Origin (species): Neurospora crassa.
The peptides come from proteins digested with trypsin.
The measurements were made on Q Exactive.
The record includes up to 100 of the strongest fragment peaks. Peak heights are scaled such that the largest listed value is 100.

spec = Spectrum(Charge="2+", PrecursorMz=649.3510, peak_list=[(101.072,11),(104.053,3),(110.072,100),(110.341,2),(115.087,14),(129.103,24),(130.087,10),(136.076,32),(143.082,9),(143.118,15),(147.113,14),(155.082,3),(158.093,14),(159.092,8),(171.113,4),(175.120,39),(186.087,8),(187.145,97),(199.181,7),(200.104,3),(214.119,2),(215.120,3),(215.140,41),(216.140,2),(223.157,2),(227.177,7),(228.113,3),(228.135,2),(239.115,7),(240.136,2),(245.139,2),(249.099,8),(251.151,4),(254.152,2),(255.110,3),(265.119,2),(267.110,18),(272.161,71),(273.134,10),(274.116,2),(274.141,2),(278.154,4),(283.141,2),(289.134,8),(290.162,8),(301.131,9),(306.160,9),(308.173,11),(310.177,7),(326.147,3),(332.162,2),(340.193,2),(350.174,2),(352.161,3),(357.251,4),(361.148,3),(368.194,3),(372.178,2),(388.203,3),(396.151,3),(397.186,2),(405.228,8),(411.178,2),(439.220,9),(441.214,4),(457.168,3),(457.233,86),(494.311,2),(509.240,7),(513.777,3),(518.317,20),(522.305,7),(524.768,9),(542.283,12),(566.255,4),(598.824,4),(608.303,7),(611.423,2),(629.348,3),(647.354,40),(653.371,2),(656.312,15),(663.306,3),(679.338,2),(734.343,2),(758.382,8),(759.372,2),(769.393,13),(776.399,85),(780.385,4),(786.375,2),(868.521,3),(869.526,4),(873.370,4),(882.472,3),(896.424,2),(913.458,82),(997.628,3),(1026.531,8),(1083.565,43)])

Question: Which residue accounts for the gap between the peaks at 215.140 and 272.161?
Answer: Difference 57.021, in line with glycine (G) (residue mass 57.021).

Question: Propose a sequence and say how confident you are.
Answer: TLGIHEELVMR
Confidence in the match: 99%

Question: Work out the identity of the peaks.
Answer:
| m/z | ion |
|---|---|
| 175.120 | y1 |
| 306.160 | y2 |
| 405.228 | y3 |
| 518.317 | y4 |
| 647.354 | y5 |
| 776.399 | y6 |
| 913.458 | y7 |
| 457.233 | y7 2+ |
| 1026.531 | y8 |
| 513.777 | y8 2+ |
| 1083.565 | y9 |
| 542.283 | y9 2+ |
| 598.824 | y10 2+ |
| 215.140 | b2 |
| 272.161 | b3 |
| 522.305 | b5 |
| 780.385 | b7 |
| 158.093 | y1-NH3 |
| 289.134 | y2-NH3 |
| 388.203 | y3-NH3 |
| 629.348 | y5-H2O |
| 758.382 | y6-H2O |
| 759.372 | y6-NH3 |
| 896.424 | y7-NH3 |
| 254.152 | b3-H2O |
| 187.145 | a2 |
| 494.311 | a5 |
| 143.118 | internal-LG-CO |
| 171.113 | internal-LG |
| 223.157 | internal-IH-CO |
| 239.115 | internal-HE-CO |
| 249.099 | internal-HE-H2O |
| 251.151 | internal-IH |
| 267.110 | internal-HE |
| 308.173 | internal-GIH |
| 372.178 | internal-EEL |
| 396.151 | internal-HEE |
| 509.240 | internal-IHEE |
| 104.053 | imm. M |
| 110.072 | imm. H |

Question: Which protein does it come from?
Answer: GMP synthase [glutamine-hydrolyzing] (gua-3, Q7S4T9), residues 408 to 418.

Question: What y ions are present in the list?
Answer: y1, y2, y3, y4, y5, y6, y7, y8, y9 and y10.

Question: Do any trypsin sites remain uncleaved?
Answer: Count: 0.

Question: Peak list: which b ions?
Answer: b2, b3, b5 and b7.